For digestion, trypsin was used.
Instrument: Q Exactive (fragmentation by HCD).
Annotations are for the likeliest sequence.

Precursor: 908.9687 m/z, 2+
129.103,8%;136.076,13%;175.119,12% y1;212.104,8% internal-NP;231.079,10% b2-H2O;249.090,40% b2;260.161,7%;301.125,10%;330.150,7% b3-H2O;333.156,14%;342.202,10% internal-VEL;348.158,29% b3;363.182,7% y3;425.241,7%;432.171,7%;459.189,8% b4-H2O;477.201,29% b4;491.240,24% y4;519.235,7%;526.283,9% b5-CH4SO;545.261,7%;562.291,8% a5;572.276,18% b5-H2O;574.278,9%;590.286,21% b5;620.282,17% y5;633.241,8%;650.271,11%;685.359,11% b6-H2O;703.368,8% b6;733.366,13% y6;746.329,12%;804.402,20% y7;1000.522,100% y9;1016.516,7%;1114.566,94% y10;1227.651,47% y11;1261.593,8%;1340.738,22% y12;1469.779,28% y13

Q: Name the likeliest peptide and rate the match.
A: M(ox)TVELINPVAIEQGMR
Est. probability: 99%
Not ruled out: n/a

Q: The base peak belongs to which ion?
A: m/z 1000.522: y9, the last 9 residues (PVAIEQGMR), charge 1+.

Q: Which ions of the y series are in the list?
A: y1, y3, y4, y5, y6, y7, y9, y10, y11, y12 and y13.

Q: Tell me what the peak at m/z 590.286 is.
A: That peak, m/z 590.286, is b5: the first 5 residues (MTVEL), charge 1+.

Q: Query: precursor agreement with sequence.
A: Calculated m/z: 908.9684; error: +0.3 ppm.